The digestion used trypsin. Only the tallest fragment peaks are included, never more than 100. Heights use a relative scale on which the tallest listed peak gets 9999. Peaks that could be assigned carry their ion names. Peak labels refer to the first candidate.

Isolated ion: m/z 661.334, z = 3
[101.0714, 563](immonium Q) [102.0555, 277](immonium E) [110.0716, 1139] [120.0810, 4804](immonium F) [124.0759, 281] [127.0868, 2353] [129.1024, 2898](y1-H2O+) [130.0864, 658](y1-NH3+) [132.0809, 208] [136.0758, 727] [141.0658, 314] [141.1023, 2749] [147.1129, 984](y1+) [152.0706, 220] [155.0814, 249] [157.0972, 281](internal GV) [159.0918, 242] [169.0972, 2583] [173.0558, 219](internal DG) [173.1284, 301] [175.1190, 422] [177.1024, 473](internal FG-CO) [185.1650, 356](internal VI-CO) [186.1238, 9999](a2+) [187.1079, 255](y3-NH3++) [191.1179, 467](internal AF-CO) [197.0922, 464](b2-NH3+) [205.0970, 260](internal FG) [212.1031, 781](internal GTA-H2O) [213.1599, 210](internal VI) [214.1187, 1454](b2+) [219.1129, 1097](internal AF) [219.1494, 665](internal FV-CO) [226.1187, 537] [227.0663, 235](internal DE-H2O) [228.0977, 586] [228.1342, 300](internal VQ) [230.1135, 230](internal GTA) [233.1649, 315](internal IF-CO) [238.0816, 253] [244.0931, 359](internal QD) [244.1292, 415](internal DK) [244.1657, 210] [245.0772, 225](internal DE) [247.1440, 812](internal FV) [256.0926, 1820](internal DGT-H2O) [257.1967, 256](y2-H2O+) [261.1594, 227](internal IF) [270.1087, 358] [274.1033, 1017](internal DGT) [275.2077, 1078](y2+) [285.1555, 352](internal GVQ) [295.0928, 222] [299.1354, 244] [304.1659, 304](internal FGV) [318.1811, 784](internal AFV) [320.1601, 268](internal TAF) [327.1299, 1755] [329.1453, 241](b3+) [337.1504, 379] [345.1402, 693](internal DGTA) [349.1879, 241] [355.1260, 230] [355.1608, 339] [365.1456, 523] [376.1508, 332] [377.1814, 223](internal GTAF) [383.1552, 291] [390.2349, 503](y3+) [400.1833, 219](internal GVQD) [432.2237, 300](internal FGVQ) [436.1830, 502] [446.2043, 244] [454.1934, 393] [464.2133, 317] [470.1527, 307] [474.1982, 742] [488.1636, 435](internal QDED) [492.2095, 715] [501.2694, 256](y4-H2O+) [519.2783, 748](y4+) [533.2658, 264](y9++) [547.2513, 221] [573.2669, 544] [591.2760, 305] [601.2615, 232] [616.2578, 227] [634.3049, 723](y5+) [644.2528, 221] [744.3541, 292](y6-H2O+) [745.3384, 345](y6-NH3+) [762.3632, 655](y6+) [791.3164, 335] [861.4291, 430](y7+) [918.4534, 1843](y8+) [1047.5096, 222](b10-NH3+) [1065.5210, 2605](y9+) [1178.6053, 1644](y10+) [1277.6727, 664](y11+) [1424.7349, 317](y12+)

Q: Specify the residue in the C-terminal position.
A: Lysine, written K.

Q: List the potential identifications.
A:
* NVDGTAFVIFGVQDEDKK, high, 99%

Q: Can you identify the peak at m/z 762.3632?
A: Ion y6+ is the peak at m/z 762.3632: the last 6 residues (QDEDKK), charge 1+.

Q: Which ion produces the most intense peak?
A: m/z 186.1238 is labelled a2+, which refers to the first 2 residues (NV), charge 1+, minus CO.

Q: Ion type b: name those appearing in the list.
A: b2 and b3.